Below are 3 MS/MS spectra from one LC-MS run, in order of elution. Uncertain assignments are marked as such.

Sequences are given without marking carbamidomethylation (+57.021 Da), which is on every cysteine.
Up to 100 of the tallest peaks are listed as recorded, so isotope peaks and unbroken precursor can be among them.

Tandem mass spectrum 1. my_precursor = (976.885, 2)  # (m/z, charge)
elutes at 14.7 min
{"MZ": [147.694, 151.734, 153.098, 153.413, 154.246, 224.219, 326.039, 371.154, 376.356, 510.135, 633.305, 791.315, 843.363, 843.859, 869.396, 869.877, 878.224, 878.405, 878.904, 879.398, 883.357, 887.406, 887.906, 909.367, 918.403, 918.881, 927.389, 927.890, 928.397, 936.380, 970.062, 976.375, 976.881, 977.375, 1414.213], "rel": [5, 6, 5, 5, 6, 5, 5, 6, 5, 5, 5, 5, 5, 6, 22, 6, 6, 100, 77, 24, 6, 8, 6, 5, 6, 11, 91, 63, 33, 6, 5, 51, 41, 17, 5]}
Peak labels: no ion series assigned
First choice: unidentified

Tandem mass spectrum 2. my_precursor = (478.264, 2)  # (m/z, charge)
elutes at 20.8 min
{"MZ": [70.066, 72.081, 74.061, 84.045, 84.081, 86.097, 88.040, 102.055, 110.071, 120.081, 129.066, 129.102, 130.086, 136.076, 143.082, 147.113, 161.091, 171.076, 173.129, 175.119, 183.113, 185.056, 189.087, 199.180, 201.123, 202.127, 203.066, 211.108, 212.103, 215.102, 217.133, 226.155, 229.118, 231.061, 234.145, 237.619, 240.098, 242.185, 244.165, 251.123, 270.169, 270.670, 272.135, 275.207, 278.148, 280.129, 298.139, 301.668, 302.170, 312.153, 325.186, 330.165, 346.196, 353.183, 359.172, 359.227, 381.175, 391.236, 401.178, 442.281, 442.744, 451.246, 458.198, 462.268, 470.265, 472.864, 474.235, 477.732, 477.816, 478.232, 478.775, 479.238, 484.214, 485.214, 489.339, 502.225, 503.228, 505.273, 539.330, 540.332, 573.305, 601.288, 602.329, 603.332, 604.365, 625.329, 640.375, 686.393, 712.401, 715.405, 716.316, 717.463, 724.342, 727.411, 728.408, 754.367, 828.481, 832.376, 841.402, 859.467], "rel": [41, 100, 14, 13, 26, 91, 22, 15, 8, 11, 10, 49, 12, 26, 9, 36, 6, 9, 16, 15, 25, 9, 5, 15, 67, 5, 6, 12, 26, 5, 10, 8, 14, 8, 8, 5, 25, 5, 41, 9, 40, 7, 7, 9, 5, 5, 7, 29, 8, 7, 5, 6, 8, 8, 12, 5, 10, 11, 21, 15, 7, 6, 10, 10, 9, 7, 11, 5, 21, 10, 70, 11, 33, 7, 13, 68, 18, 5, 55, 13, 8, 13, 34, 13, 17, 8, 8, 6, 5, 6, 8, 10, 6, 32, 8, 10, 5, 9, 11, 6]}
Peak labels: y1+ = 175.12, y4+ = 442.28, y5+ = 539.33, y5++ = 270.17, y6+ = 640.38, y7+ = 727.41, b2+ = 229.12, b2-H2O+ = 211.11, b3-H2O+ = 298.14, a1+ = 102.06, a2+ = 201.12, internal TPPG = 353.18, immonium P = 70.07, immonium V = 72.08, immonium T = 74.06, immonium E-H2O = 84.05, immonium L/I = 86.10, a2+ M+1 = 202.13, y5++ M+1 = 270.67, y5+ M+1 = 540.33, y7+ M+1 = 728.41
First choice: EVSTPPGIR (medium, 80%)
Probable co-eluting peptide: RDETVDDPNFPK, charge 3, m/z 478.23; its peaks: y1+ = 147.11, y2+ = 244.17, b2+ = 272.14, y3+ = 391.24, b3+ = 401.18, b4+ = 502.23, y5+ = 602.33

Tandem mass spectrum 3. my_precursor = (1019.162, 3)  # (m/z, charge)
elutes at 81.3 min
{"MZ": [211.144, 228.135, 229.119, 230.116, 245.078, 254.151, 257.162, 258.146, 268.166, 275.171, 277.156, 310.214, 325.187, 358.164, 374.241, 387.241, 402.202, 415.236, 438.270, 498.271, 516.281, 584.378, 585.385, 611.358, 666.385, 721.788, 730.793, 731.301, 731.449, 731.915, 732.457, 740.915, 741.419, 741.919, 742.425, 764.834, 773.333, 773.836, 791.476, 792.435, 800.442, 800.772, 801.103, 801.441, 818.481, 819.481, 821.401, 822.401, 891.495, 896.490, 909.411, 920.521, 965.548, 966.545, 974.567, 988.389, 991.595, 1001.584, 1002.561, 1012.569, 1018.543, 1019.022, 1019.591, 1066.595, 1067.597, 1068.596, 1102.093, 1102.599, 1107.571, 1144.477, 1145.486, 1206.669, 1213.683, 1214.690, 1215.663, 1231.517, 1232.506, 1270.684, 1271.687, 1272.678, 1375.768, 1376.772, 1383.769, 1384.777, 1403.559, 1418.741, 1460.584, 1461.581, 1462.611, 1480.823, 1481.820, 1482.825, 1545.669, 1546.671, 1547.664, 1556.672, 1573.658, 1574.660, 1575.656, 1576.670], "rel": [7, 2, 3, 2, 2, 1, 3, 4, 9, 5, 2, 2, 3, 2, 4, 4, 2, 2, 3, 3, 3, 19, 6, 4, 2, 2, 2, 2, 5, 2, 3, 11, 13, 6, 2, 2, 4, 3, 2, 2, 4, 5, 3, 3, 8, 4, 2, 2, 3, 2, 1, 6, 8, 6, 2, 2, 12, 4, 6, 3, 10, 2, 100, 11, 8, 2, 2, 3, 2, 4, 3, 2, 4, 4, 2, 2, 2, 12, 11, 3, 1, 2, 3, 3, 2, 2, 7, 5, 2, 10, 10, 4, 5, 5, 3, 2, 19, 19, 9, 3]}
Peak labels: no ion series assigned
First choice: unknown

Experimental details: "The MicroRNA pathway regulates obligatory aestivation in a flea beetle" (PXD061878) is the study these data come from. Source species: Psylliodes chrysocephalus. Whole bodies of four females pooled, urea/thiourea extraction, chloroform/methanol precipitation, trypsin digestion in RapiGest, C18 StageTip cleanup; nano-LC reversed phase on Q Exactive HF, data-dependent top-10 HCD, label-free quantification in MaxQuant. Sample conditions: material: whole body, adult females (pool of 4). Protein digestion was performed with trypsin. MS2 fragmentation method: HCD.